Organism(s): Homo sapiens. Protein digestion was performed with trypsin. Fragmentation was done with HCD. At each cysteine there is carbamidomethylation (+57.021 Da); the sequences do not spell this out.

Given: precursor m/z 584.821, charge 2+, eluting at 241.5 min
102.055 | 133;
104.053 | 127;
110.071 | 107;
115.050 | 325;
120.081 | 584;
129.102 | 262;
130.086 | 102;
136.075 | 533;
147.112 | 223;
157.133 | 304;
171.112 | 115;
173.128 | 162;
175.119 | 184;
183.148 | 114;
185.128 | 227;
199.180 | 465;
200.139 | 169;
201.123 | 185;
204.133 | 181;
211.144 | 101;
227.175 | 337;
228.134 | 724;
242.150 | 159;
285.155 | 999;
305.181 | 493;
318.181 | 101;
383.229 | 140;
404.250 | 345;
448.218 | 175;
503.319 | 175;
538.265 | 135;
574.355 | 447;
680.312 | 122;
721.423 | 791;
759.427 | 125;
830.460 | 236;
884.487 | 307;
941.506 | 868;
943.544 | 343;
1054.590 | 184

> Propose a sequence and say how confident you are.
[Carbamyl]-ALGYFAVVTGK
Reliability: secure, 99%
Competing matches: n/a

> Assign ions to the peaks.
| m/z | ion |
|---|---|
| 115.050 | b1 |
| 120.081 | imm. F |
| 129.102 | y1-H2O |
| 130.086 | y1-NH3 |
| 136.075 | imm. Y |
| 147.112 | y1 |
| 171.112 | internal LG |
| 173.128 | internal VT-CO |
| 200.139 | a2 |
| 201.123 | internal VT |
| 204.133 | y2 |
| 228.134 | b2 |
| 285.155 | b3 |
| 305.181 | y3 |
| 318.181 | internal FAV |
| 404.250 | y4 |
| 448.218 | b4 |
| 503.319 | y5 |
| 574.355 | y6 |
| 721.423 | y7 |
| 884.487 | y8 |
| 941.506 | y9 |
| 1054.590 | y10 |

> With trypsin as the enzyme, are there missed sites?
Missed cleavages: none.